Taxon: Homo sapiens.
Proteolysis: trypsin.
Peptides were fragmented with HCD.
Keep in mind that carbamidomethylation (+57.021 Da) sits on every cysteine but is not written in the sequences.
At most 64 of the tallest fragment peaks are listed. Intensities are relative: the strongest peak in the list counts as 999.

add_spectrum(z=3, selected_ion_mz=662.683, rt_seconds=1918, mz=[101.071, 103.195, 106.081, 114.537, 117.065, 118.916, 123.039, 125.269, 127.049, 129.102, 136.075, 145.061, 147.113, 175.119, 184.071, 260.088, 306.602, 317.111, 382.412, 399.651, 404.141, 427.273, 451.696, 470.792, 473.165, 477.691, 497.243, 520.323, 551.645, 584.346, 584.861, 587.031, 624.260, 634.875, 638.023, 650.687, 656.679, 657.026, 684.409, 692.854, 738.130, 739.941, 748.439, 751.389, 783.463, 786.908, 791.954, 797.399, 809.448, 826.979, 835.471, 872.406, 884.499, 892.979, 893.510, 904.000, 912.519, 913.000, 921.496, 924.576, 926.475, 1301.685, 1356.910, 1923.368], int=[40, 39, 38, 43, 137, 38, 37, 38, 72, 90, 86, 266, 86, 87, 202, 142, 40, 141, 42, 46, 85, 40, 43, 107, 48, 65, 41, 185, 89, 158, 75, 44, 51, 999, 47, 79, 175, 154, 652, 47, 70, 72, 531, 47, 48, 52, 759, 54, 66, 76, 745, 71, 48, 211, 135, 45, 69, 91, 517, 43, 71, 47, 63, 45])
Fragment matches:
- y1+, 175.119
- y7++, 427.273
- y8++, 470.792
- y9++, 520.323
- y10++, 584.346
- y11++, 634.875
- y12++, 684.409
- y13++, 748.439
- y14++, 791.954
- y15++, 835.471
- y16++, 892.979
- y17++, 921.496
- b2+, 145.061
- b4+, 317.111
- b5+, 404.141
- b2-H2O+, 127.049
- b3-H2O+, 184.071
- b6-H2O+, 473.165
- a2+, 117.065
- p-H2O+++, 656.679
- int(SGD), 260.088
- imm. Q, 101.071
Leading candidate: GSGDSSQVTQVSPQRIALR - 99%
Chemical formula: C81H140N28O30
Monoisotopic mass: 1985.0290 Da
Cleavages seen: 12 of 18
From protein: Integrin beta-3 (ITGB3, P05106)
Organism: Homo sapiens
Precursor neutral mass: 1985.027 Da
Stretches of unproven order: G1-S2, P13-L18